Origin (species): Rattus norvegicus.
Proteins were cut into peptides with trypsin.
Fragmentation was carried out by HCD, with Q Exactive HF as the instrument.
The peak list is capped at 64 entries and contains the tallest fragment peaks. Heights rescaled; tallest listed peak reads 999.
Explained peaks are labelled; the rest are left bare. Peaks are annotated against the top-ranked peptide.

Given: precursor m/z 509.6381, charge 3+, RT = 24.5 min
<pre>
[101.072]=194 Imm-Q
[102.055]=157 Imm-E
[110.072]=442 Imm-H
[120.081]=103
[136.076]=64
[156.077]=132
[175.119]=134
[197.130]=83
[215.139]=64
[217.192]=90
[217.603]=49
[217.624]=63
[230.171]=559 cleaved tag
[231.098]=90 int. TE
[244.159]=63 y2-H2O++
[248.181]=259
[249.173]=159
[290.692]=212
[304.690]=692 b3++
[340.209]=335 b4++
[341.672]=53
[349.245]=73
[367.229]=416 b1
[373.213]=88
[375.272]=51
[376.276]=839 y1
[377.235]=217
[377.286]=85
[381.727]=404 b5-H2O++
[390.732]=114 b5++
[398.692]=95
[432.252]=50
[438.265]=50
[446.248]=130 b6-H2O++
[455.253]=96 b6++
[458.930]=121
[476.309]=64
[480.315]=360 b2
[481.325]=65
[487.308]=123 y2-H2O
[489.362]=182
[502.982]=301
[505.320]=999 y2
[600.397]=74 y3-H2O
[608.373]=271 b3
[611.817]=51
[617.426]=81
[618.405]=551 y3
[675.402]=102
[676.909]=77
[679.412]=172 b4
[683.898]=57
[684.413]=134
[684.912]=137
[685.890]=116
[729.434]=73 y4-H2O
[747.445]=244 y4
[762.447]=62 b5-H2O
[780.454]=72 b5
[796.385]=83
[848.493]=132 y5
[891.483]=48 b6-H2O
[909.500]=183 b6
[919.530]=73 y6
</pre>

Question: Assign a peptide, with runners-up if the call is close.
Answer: [TMT6plex]-HLQATEIEK[TMT6plex]
Estimated probability: 0.99